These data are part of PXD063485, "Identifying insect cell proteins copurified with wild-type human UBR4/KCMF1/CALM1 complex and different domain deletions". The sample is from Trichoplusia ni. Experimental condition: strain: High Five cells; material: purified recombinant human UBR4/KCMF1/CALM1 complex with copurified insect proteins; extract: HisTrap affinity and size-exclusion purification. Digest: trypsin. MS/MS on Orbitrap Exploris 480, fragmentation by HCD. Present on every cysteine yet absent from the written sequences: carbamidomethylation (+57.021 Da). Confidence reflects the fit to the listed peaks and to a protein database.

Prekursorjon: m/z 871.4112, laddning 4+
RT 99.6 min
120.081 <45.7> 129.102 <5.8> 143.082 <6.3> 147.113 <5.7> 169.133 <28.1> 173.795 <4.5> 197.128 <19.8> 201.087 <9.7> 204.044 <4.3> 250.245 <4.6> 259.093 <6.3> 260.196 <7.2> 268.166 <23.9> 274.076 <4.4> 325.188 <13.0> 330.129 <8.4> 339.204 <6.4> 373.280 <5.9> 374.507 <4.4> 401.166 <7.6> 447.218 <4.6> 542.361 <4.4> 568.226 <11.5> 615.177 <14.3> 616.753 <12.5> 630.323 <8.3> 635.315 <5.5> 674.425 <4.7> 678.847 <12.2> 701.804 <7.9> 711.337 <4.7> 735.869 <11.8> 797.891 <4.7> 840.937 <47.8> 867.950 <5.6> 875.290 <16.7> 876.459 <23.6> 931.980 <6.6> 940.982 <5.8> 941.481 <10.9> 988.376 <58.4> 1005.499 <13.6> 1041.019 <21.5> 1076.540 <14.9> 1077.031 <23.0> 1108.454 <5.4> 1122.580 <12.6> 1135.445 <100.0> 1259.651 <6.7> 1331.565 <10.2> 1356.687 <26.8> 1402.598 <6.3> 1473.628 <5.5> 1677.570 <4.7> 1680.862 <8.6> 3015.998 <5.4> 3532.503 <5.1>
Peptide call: (carb)-CCNHPYLFPVAAEEAPLNPHGNYDTQALIK - 0.85; or none of these - 0.15
Modifications: carbamylation on the N-terminus; Calculated monoisotopic mass: 3481.6183 Da; Matched intensity: 88%; Source protein: Chromodomain-helicase-DNA-binding protein Mi-2 homolog isoform X1 (LOC113504594, A0A7E5WPT3); Location: 1023-1052; Organism: Trichoplusia ni
Marked peaks: 1135.445 is b8, 988.376 is b7, 840.937 is y15^2, 120.081 is imm. F, 169.133 is internal-PV-CO, 1356.687 is y12, 268.166 is internal-PVA, 876.459 is y16^2, 1041.019 is y19^2, 197.128 is internal-PV, 875.290 is b6, 1076.540 is y20^2, 615.177 is b4, 1005.499 is y18^2, 325.188 is internal-PLN, 1122.580 is y10, 616.753 is b9^2, 678.847 is y12^2, 735.869 is y13^2, 568.226 is b8^2, 941.481 is y17^2 13C, 1331.565 is b10, 201.087 is internal-AE, 1680.862 is y15, 330.129 is internal-AEE, 630.323 is y11^2, 701.804 is b11^2, 401.166 is internal-AAEE, 260.196 is y2, 931.980 is y17-H2O^2, 339.204 is internal-PVAA, 143.082 is internal-AA, 259.093 is internal-EE, 1402.598 is b11, 373.280 is y3, 940.982 is y17^2, 129.102 is y1-H2O, 147.113 is y1, 867.950 is y16-NH3^2, 1473.628 is b12, 204.044 is b1